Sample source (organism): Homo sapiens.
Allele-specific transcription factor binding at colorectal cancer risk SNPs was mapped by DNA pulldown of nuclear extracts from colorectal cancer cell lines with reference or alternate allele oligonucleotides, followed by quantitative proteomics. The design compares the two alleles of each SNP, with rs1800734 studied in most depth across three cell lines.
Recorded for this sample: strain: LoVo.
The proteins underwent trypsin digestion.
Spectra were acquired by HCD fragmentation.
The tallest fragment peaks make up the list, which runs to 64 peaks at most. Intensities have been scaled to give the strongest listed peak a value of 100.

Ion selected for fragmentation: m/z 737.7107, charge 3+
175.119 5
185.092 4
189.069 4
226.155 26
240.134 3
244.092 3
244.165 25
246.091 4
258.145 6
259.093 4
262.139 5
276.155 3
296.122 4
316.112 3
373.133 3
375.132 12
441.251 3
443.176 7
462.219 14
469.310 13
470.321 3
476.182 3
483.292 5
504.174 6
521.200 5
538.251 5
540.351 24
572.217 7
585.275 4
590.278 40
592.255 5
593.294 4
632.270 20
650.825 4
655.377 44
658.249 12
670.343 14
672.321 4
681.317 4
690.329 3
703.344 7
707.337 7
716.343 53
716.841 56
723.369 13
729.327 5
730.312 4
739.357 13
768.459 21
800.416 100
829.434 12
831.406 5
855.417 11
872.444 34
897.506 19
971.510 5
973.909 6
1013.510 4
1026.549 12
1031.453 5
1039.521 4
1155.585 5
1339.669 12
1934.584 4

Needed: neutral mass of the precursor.
First m/z − 1.00728, then × 3: 2210.110 Da.

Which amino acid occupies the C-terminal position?
Lysine, symbol K.

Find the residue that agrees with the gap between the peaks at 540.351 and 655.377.
Delta = 115.026; match: aspartate (D) (residue mass 115.027).

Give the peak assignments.
y2 244.165 | y4 469.310 | y5 540.351 | y6 655.377 | y7 768.459 | y8 897.506 | y9 1026.549 | y10 1155.585 | y12 1339.669 | y12++ 670.343 | b7 872.444 | b10++ 593.294 | y2-H2O 226.155 | b4-NH3 483.292 | b7-NH3 855.417 | int(NEE) 373.133 | int(EEPS) 443.176 | int(PSEEE) 572.217

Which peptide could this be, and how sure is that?
(carb)-KVTKNEEPSEEEIDAPKPK (99%)

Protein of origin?
Nucleolar RNA helicase 2 (DDX21, Q9NR30), residues 113 to 131.

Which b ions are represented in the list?
b7 and b10.

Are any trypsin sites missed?
2, after K1 and K4.

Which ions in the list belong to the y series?
y2, y4, y5, y6, y7, y8, y9, y10 and y12.